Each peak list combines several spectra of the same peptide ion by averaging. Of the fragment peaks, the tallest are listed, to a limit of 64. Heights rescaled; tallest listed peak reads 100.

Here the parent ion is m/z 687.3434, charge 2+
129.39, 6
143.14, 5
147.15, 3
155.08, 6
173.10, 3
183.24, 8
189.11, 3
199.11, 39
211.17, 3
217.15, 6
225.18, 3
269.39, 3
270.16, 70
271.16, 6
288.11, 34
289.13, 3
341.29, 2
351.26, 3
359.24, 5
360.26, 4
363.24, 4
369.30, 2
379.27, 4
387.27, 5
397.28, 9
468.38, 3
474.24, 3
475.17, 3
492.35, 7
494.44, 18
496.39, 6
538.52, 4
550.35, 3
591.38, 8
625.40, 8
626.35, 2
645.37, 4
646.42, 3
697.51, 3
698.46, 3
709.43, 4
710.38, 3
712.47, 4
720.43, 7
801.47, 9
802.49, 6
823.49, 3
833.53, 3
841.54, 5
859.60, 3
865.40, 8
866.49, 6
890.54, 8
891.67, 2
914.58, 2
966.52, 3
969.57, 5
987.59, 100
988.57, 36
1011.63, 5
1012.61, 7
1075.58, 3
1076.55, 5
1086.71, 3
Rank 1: DTAVPGIEVESEK (prob. 99%)
Modified residues: none | Calculated monoisotopic mass: 1372.6722 Da | Explained intensity: 68%
Fragment annotation: y9 at 987.59, b3-H2O at 270.16, b2-H2O at 199.11, y9 isotope at 988.57, b3 at 288.11, y9^2 at 494.44, y8 at 890.54, y5 at 591.38, y6 at 720.43, y4 at 492.35, b2 at 217.15, a4 at 359.24, b4 at 387.27, y9-H2O at 969.57, b10 at 1011.63, y3 at 363.24, a2 at 189.11, y7 at 833.53, y1 at 147.15, y4-H2O at 474.24, y10 at 1086.71, b4-H2O at 369.30, y8 isotope at 891.67

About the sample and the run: Organism: Zea mays. Fragmentation method: HCD. Fragment tolerance: 0.5 m/z.